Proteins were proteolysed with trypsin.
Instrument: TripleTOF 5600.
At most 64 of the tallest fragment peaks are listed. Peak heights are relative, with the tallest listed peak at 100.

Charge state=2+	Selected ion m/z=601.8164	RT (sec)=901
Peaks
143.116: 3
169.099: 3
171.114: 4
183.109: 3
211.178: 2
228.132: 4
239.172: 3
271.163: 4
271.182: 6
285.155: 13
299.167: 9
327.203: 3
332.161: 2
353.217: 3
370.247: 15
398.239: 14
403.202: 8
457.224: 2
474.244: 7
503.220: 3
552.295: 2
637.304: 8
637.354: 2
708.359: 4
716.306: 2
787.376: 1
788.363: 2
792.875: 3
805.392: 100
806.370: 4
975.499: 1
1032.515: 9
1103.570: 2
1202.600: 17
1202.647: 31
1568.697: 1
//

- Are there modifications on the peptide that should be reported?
  Nope.

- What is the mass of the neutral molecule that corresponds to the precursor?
  From (m/z − 1.00728) × 2 we get 1201.618 Da.

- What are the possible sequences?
  VAGGIPAYGNQR
Confidence: 0.99
Not ruled out: none close

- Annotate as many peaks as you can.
  143.116 (a(2)); 169.099 (internal PA); 171.114 (b(2)); 228.132 (b(3)); 285.155 (b(4)); 332.161 (internal PAY); 370.247 (a(5)); 398.239 (b(5)); 403.202 (y(7)(2+)); 457.224 (y(4)-NH3); 474.244 (y(4)); 503.220 (internal PAYGN); 637.304 (y(5)); 788.363 (y(7)-NH3); 805.392 (y(7)); 975.499 (y(9)); 1032.515 (y(10)); 1103.570 (y(11))

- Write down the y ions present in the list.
  y4, y5, y7, y9, y10 and y11.

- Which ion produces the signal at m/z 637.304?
  Peak m/z 637.304 -> y(5): the last 5 residues (YGNQR), charge 1+.

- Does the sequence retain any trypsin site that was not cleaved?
  Zero missed sites.

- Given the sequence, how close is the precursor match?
  Against the calculated m/z of 601.8175, the error is -1.8 ppm.